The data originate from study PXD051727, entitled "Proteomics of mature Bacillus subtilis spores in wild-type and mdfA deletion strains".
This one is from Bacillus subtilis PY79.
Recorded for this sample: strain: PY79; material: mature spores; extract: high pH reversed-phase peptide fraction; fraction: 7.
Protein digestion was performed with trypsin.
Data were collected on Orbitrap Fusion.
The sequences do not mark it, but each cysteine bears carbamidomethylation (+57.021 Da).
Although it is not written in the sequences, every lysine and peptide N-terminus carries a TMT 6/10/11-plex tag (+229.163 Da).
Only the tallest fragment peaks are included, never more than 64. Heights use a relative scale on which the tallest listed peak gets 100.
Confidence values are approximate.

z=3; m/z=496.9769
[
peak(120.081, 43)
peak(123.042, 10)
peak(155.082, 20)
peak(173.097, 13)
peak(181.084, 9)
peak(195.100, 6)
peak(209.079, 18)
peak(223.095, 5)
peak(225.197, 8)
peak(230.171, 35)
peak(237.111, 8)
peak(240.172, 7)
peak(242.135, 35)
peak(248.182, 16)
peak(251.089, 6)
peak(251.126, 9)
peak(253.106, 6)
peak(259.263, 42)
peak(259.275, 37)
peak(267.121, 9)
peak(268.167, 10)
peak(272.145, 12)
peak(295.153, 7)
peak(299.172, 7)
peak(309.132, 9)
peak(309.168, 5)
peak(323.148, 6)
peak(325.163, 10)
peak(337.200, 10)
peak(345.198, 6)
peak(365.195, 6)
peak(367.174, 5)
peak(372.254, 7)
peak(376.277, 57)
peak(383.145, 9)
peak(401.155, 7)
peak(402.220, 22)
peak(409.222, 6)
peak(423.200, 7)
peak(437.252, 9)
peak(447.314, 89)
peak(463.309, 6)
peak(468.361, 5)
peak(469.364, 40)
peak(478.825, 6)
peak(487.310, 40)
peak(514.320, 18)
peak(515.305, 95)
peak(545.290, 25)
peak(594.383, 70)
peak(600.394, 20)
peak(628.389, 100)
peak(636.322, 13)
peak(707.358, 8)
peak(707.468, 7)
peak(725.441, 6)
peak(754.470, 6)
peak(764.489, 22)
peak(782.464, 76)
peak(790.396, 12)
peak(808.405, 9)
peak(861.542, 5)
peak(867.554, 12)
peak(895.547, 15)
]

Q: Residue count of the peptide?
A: Its length is 10 residues.

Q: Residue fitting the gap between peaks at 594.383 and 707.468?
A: The separation is 113.085, consistent with leucine or isoleucine (L/I) at residue mass 113.084.

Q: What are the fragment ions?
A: [(628.389, "b4"), (515.305, "b3"), (447.314, "y2"), (782.464, "b6"), (594.383, "y3"), (376.277, "y1"), (120.081, "F immonium"), (487.310, "a3"), (230.171, "intact tag"), (402.220, "b2"), (764.489, "y5"), (600.394, "a4"), (155.082, "PG internal"), (895.547, "b7"), (867.554, "a7"), (268.167, "LPG internal"), (707.468, "y4"), (754.470, "a6"), (345.198, "b1"), (725.441, "b5"), (861.542, "y6")]

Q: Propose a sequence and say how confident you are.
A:
  DGLLPGLFAK: 0.99

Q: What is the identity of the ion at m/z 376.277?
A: Ion y1 is the peak at m/z 376.277: the last residue (K), charge 1+.

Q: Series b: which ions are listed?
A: b1, b2, b3, b4, b5, b6 and b7.